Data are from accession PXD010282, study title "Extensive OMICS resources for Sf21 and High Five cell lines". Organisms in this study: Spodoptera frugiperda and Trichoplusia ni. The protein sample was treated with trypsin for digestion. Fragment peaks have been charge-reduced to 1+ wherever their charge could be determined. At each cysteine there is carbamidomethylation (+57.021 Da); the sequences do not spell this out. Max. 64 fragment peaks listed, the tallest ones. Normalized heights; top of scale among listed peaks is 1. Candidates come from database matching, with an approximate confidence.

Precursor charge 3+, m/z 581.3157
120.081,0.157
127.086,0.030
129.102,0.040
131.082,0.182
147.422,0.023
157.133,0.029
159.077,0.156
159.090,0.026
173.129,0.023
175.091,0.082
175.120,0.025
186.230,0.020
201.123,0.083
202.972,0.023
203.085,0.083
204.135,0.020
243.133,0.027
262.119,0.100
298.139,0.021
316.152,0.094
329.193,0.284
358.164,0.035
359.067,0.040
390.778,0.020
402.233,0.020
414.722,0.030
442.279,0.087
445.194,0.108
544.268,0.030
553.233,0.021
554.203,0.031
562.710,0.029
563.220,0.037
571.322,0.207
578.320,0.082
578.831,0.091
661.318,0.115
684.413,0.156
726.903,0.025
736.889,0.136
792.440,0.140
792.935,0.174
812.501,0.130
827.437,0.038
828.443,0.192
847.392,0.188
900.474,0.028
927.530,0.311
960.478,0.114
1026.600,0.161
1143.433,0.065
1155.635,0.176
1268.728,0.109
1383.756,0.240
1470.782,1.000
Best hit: SAISDIEVDKIEIPGR
Posterior probability: 99%
PTMs: none
Elemental formula: C75H128N20O27
Calculated monoisotopic mass: 1740.9258 Da
Share of listed intensity explained: 68%
Backbone bonds with an ion: 13 of 15
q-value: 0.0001
Source protein: Valine--tRNA ligase (LOC113491923, A0A7E5V9I1)
Protein positions: 270-285
Neutral mass: 1740.925 Da
What each peak is:
1470.782 → y13+
927.530 → y8+
329.193 → y3+
1383.756 → y12+
571.322 → y5+
131.082 → a2+
1155.635 → y10+
792.935 → y14++ iso1
1026.600 → y9+
684.413 → y6+
159.077 → b2+
792.440 → y14++
812.501 → y7+
1268.728 → y11+
445.194 → int(SDIE)
316.152 → int(ISD)
442.279 → y4+
201.123 → int(IS)
578.320 → y10++
358.164 → int(DIE)
243.133 → int(IE)
175.120 → y1+
173.129 → int(IS-CO)
298.139 → int(ISD-H2O)